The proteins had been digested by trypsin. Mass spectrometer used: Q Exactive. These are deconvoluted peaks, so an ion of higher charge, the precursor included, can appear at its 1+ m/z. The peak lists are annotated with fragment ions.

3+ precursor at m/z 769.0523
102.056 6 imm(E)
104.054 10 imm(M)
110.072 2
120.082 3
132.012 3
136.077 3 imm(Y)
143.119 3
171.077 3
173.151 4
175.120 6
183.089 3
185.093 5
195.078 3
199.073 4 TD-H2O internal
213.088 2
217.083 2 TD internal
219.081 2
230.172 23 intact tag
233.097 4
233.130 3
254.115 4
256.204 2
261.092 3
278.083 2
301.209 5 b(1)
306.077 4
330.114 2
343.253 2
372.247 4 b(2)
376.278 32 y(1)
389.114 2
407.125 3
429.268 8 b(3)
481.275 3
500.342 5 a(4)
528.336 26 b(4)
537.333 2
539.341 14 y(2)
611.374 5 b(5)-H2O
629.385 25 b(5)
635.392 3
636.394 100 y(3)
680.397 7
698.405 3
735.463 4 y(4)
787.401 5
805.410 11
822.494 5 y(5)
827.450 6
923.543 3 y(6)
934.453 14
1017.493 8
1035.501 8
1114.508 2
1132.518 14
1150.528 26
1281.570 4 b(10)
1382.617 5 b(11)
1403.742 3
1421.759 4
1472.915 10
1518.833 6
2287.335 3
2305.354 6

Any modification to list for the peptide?
Yep: a TMT 6/10/11-plex tag on the N-terminus, carbamidomethylation on C6, oxidation on M10 and a TMT 6/10/11-plex tag on K17.

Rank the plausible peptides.
[+229.1629]-AAGVTC[+57.0215]ETDM[+15.9949]TTSVPYK[+229.1629]
Confidence: confident
Next best: nothing close

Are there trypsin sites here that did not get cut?
No site was missed.

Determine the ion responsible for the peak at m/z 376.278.
Assignment for m/z 376.278: y(1), i.e. the last residue (K), charge 1+.